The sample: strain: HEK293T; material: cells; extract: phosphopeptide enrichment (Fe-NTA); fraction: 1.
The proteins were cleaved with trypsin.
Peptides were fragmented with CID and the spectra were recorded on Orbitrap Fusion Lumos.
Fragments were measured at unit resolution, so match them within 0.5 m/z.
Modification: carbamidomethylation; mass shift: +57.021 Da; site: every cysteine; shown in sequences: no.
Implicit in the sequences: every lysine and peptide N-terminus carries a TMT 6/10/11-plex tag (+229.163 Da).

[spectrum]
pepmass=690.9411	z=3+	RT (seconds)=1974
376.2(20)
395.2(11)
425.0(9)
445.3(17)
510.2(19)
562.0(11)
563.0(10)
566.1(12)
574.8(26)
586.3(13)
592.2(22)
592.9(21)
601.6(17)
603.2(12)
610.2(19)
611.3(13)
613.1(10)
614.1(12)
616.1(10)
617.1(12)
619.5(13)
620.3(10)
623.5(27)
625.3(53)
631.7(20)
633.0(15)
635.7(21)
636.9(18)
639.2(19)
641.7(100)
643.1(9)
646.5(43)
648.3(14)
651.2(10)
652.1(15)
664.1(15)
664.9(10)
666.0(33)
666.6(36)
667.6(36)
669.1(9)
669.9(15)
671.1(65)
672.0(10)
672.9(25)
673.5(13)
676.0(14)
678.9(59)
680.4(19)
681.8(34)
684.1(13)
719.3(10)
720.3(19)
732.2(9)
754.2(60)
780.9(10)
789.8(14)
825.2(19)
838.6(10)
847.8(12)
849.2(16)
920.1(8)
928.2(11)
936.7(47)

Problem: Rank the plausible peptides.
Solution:
* SQFQES[Phospho]DDADEDYGR [high]

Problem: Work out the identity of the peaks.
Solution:
395.2	y3
510.2	y4
566.1	b7^2
574.8	b8-98^2
592.2	b3
610.2	b9-98^2
639.2	y5
720.3	b4
732.2	b11-98^2
754.2	y6
789.8	b12-98^2
825.2	y7
849.2	b5

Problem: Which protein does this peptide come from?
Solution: Nuclear ubiquitous casein and cyclin-dependent kinase substrate 1 (NUCKS1, Q9H1E3), residues 14 to 28.

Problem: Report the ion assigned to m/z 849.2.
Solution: m/z 849.2 is due to b5, that is, the first 5 residues (SQFQE), charge 1+.

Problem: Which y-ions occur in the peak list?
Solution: y3, y4, y5, y6 and y7.